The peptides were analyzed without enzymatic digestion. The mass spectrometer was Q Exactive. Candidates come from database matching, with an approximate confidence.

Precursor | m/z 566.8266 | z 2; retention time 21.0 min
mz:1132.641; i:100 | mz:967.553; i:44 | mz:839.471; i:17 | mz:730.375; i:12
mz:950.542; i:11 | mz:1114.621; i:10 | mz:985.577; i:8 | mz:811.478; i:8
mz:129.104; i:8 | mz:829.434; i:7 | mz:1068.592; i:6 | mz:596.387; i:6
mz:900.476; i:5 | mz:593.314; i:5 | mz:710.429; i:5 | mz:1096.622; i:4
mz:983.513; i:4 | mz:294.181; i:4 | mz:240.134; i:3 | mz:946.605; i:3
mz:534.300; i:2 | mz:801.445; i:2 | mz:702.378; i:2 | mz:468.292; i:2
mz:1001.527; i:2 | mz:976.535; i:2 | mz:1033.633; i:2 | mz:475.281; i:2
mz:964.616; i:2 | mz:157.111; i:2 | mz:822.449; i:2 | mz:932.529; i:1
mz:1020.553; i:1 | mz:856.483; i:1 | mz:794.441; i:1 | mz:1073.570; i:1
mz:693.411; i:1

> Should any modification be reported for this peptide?
Negative.

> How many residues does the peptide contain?
It has 9 residues.

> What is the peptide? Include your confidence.
1. RPTIKNEKF - almost certain, 99%

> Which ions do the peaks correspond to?
294.181 is y2, 468.292 is b4, 475.281 is b8-18^2+, 596.387 is b5, 710.429 is b6, 811.478 is a7, 822.449 is b7-17, 839.471 is b7, 950.542 is b8-17, 976.535 is y8, 1132.641 is parent

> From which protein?
Lymphocyte antigen 75 (LY75, O60449), residues 1340 to 1348.

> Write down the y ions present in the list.
y2 and y8.